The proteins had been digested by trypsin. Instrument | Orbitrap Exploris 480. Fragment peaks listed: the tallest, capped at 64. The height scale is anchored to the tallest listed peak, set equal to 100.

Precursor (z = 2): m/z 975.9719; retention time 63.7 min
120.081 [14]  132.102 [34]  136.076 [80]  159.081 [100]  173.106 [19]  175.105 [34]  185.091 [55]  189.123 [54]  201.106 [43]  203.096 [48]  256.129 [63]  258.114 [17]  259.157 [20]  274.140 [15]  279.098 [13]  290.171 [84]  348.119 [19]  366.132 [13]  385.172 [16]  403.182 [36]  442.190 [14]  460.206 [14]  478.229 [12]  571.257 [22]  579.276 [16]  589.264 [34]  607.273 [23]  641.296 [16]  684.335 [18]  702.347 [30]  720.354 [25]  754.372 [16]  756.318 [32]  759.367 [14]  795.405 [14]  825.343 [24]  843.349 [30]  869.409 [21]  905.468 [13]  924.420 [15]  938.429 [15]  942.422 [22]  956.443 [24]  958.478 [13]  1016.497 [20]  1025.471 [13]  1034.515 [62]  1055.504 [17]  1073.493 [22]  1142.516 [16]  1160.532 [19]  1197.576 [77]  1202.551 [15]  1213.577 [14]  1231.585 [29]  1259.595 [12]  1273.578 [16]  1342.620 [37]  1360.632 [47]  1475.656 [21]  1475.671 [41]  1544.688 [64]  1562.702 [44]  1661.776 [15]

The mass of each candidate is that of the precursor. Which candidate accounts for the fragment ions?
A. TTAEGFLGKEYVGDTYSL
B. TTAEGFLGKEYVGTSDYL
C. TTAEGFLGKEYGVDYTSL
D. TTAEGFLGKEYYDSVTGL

D, sequence TTAEGFLGKEYYDSVTGL. Counting the matched b and y ions gives 11 for A, 11 for B, 11 for C and 16 for D.

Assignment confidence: confident, 99%
Peak assignments: F immonium 120.081, y1 132.102, Y immonium 136.076, a2 175.105, b2-18 185.091, y2 189.123, b3-18 256.129, b3 274.140, internal YD 279.098, y3 290.171, internal YDS-18 348.119, internal YDS 366.132, b4-18 385.172, b4 403.182, b5-18 442.190, b5 460.206, internal GKEY 478.229, y10-17^2+ 579.276, b6-18 589.264, b6 607.273, b7-18 702.347, b7 720.354, b8-18 759.367, b9 905.468, b10-18 1016.497, b10 1034.515, b11 1197.576, y11-18 1213.577, y11 1231.585, b12-18 1342.620, b12 1360.632, b13 1475.671, b14-18 1544.688, b14 1562.702, b15 1661.776